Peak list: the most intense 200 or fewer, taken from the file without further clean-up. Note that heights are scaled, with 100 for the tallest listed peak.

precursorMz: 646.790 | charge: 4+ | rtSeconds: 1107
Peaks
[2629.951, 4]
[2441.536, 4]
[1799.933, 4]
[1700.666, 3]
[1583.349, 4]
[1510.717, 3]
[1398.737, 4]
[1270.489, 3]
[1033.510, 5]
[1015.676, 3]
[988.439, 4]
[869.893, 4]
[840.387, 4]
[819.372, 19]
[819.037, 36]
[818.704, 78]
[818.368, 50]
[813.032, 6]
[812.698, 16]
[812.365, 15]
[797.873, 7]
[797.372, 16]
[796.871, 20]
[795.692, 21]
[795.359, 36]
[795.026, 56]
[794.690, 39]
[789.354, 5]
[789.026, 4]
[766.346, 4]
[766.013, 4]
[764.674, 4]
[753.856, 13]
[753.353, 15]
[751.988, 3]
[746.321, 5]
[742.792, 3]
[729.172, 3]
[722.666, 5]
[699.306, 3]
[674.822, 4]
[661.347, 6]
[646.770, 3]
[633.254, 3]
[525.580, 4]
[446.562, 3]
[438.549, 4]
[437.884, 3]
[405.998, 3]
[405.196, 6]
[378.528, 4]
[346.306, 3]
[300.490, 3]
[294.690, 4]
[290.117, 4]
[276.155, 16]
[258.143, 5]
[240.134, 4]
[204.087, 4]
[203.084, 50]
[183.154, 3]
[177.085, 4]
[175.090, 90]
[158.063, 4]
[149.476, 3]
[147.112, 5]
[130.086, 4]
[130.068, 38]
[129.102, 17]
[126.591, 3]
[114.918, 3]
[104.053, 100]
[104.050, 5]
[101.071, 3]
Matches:
1. MASEREGSGSSGTGEQKEDQKEEK - 99%
Mods: none
Calculated monoisotopic mass: 2583.1355 Da
Cleavages seen: 12 of 23
Protein: Stress-70 protein, mitochondrial (HSPA9, P38646)
Precursor neutral mass: 2583.131 Da
Stretches of unproven order: R5-G9, G12-Q16, K17-D19, Q20-K21
Assignments: 147.112 y1 +K, 276.155 y2 +E, 405.196 y3 +E, 661.347 y5 +QK, 1033.510 y8 +KED, 753.353 y13^2, 796.871 y14^2 +S, 840.387 y15^2 +S, 722.666 y20^3, 794.690 y22^3 +SE, 818.368 y23^3 +A, 203.084 b2 +MA, 290.117 b3 +S, 129.102 y1-H2O, 130.086 y1-NH3, 258.143 y2-H2O, 130.068 y2-NH3^2, 175.090 a2, 101.071 Q immonium, 104.053 M immonium, 204.087 b2 isotope, 753.856 y13^2 isotope, 795.026 y22^3 isotope, 795.359 y22^3 2nd isotope, 795.692 y22^3 3rd isotope, 797.372 y14^2 isotope, 797.873 y14^2 2nd isotope, 818.704 y23^3 isotope, 819.037 y23^3 2nd isotope, 819.372 y23^3 3rd isotope

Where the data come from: Organism(s): Homo sapiens. Protein cleavage by trypsin. The data were collected using HCD fragmentation.